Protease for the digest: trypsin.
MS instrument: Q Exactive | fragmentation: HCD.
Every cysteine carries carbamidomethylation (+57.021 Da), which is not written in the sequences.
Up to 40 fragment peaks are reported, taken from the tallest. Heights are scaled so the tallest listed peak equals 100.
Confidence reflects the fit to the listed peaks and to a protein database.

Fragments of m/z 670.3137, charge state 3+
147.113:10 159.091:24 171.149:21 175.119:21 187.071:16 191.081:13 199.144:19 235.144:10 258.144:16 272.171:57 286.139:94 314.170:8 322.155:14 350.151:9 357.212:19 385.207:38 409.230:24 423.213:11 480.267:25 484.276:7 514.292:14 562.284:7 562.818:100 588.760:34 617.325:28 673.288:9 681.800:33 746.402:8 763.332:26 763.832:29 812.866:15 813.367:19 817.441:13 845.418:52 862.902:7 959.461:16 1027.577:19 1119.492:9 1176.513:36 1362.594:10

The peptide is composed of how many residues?
17 residues long.

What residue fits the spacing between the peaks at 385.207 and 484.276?
It works out to 99.069, which fits valine (V) (residue mass 99.068).

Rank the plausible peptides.
ADVVVYWGCNPMHAHPR (0.99)

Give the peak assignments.
y_1 175.119, y_2 272.171, y_3 409.230, y_4 480.267, y_5 617.325, y_7 845.418, y_7++ 423.213, y_8 959.461, y_9 1119.492, y_10 1176.513, y_10++ 588.760, y_11 1362.594, y_11++ 681.800, y_12++ 763.332, y_13++ 812.866, b_2 187.071, b_3 286.139, b_4 385.207, b_5 484.276, y_11-NH3++ 673.288, a_3 258.144, a_4 357.212, int(VV-CO) 171.149, int(VV) 199.144, int(DVV) 314.170, int(YW-CO) 322.155, int(YW) 350.151, immonium W 159.091, y_12++ 13C 763.832, y_13++ 13C 813.367

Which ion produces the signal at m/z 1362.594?
m/z: 1362.594 | Ion: y_11 | Description: the last 11 residues (WGCNPMHAHPR), charge 1+